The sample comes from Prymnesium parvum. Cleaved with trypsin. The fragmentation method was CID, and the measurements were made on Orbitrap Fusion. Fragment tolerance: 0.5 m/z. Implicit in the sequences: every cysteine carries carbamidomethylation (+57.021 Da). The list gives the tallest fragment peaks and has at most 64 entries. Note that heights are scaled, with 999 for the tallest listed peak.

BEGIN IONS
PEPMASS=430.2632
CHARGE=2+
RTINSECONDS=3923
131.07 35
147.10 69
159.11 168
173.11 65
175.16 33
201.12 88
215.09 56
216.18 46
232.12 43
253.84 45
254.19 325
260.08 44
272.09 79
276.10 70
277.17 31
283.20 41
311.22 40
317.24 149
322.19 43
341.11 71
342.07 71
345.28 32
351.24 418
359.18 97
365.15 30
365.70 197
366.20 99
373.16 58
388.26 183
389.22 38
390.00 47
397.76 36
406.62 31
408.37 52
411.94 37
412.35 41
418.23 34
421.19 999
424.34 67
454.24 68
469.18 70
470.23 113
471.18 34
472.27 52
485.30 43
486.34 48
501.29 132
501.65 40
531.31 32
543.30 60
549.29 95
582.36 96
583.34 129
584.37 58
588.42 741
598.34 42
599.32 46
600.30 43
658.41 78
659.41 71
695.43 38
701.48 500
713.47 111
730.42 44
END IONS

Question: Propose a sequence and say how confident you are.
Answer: GTISLAGLK
Estimated confidence: very high, 99%

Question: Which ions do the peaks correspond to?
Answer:
* 421.19 = p-H2O++
* 588.42 = y6+
* 701.48 = y7+
* 351.24 = y7++
* 254.19 = b3-H2O+
* 388.26 = y4+
* 159.11 = b2+
* 317.24 = y3+
* 501.29 = y5+
* 713.47 = b8+
* 359.18 = b4+
* 582.36 = b7-H2O+
* 272.09 = b3+
* 341.11 = b4-H2O+
* 147.10 = y1+
* 454.24 = b5-H2O+
* 543.30 = b6+
* 472.27 = b5+
* 389.22 = y4+ isotope
* 695.43 = b8-H2O+
* 131.07 = a2+

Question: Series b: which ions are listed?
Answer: b2, b3, b4, b5, b6 and b8.

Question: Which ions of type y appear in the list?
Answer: y1, y3, y4, y5, y6 and y7.

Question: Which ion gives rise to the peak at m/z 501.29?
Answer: m/z 501.29 represents y5+, namely the last 5 residues (LAGLK), charge 1+.

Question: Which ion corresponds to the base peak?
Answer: m/z 421.19 is p-H2O++: the whole peptide after loss of water.